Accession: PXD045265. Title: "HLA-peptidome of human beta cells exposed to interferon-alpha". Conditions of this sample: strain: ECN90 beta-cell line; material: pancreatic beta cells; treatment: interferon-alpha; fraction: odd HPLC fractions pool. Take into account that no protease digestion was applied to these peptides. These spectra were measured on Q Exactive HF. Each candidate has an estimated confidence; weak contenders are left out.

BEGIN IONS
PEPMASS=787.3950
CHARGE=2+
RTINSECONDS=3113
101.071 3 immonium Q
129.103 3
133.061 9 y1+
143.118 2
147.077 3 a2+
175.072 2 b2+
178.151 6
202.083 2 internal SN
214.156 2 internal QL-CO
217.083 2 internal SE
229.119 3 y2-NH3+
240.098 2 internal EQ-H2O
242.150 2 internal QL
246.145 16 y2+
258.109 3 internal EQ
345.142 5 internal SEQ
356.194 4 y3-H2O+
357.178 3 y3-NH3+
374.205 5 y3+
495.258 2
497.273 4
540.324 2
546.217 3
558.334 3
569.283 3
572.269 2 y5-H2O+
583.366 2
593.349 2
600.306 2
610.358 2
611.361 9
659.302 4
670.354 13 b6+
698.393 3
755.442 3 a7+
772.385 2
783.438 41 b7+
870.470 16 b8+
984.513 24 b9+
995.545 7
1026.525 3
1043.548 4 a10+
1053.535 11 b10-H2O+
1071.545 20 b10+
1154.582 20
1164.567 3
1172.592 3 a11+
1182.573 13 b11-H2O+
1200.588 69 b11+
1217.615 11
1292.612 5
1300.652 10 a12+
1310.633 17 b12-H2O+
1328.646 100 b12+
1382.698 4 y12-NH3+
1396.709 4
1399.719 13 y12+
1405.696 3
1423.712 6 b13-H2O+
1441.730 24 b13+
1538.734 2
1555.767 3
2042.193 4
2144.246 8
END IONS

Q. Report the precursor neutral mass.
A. The calculation (m/z − 1.00728) × 2 returns 1572.775 Da.

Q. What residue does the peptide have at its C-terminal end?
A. Asparagine (N).

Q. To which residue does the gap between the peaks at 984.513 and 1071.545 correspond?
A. Observed 87.032, residue mass 87.032, matched to serine (S).

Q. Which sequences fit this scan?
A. SSPRELLSNSEQLN (confidence 99%)

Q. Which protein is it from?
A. Interferon-induced protein with tetratricopeptide repeats 3 (IFIT3, O14879), residues 477 to 490.

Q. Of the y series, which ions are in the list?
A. y1, y2, y3 and y12.

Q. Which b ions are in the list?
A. b2, b6, b7, b8, b9, b10, b11, b12 and b13.